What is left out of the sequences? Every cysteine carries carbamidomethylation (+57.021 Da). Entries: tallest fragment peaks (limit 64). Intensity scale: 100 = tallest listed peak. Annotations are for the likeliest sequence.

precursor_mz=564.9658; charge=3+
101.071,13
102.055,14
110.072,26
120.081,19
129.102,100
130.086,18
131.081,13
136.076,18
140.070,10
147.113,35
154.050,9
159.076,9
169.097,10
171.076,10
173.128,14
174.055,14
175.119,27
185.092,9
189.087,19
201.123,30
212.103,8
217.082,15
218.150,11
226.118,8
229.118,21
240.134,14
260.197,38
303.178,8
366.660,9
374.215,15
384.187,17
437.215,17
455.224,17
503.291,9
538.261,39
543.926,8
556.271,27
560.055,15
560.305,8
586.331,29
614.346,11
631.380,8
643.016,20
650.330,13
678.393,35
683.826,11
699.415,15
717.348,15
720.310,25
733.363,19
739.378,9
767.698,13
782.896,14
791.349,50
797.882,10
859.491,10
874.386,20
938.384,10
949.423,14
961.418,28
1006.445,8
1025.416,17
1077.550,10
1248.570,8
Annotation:
* 147.113 = y_1+ +K
* 260.197 = y_2+ +L
* 631.380 = y_5+ +QKD
* 859.491 = y_7+ +DI
* 1077.550 = y_8+ +W(+31.99)
* 739.378 = y_12++
* 782.896 = y_13++ +S
* 949.423 = b_8+
* 717.348 = b_12++
* 129.102 = y_1-H2O+
* 130.086 = y_1-NH3+
* 614.346 = y_5-NH3+
* 384.187 = b_4-H2O+
* 101.071 = immonium Q
Ranked matches:
- KSADTLW(+31.99)DIQKDLK | 0.90
Molecular formula: C74H121N19O26 | Calculated monoisotopic mass: 1691.8730 Da | Bond coverage: 8 of 13 | Protein match: L-lactate dehydrogenase B chain (LDHB, P07195) | Order taken from the database: A3-L6, Q10-D12

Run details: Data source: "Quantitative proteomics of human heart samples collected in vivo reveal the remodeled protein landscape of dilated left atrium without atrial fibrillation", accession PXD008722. The sample under study is from Homo sapiens. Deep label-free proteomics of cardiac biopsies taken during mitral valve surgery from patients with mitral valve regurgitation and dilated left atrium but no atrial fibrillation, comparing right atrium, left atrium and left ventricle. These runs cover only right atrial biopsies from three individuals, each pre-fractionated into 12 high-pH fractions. Conditions of this sample: material: right atrium biopsy; clinical group: mitral valve regurgitation; fraction: 6. Enzyme: trypsin. Acquired on Q Exactive with HCD.